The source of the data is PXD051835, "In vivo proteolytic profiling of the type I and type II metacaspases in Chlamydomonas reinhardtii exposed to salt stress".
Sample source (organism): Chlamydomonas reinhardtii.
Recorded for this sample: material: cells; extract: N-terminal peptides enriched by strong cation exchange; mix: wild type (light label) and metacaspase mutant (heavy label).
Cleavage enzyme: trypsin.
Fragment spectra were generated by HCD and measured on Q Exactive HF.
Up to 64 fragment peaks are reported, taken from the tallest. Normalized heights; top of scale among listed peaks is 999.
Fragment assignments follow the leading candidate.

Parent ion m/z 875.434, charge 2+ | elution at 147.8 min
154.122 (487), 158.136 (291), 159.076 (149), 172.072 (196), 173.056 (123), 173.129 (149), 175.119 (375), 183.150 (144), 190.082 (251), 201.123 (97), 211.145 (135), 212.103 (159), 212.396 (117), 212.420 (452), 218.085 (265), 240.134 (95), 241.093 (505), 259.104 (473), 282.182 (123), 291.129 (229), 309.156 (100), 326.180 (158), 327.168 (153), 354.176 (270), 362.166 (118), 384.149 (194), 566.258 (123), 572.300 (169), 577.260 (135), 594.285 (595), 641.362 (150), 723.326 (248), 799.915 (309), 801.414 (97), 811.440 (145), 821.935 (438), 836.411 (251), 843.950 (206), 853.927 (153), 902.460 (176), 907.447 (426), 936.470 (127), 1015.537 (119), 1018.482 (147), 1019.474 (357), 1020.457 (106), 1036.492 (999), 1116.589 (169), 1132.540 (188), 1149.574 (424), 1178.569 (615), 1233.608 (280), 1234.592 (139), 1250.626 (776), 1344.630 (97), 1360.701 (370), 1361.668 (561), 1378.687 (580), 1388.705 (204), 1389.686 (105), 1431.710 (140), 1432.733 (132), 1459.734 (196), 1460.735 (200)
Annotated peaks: 190.082 y2, 291.129 y3, 362.166 y4, 572.300 y6, 723.326 y7, 836.411 y8, 907.447 y9, 1036.492 y10, 1149.574 y11, 1250.626 y12, 1378.687 y13, 172.072 b2, 259.104 b3, 1178.569 b11, 1388.705 b13, 1459.734 b14, 173.056 y2-17, 1018.482 y10-18, 1019.474 y10-17, 1132.540 y11-17, 1233.608 y12-17, 1361.668 y13-17, 241.093 b3-18, 354.176 b4-18, 1360.701 a13, 159.076 int TG, 173.129 int SI-28, 183.150 int PI-28, 201.123 int SI, 211.145 int PI, 282.182 int PIA, 1460.735 b14 13C
Rank 1: GNSIQTIEALEPIATGN and a sodium ion in place of a proton (+21.982 Da), position not fixed by the fragments
Confidence: fairly confident, 90%
Competing matches: nothing close